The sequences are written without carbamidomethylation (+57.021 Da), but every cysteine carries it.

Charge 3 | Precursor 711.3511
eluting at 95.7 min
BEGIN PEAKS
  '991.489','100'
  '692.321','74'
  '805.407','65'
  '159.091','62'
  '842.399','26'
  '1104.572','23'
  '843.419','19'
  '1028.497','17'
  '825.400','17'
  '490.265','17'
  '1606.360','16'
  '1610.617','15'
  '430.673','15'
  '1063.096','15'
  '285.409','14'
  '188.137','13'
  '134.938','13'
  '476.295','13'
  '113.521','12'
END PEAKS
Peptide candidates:
#1 NPLSTSNQWLWISDDTVR, probability 90%
Mods: none
Molecular formula: C94H142N26O31
Monoisotopic mass: 2131.0334 Da
Precursor error: -0.9 ppm
Protein's organism: Rattus norvegicus
Observed mass: 2131.031 Da
Matched peaks: W immonium = 159.091; y4 = 490.265; y6 = 692.321; y7 = 805.407; b8 = 842.399; y8 = 991.489; b9 = 1028.497; y9 = 1104.572

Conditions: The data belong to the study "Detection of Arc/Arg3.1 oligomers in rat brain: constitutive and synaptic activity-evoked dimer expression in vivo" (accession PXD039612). Sample source (organism): Rattus norvegicus. The sample was digested using trypsin. Setup: Orbitrap Exploris 480, HCD.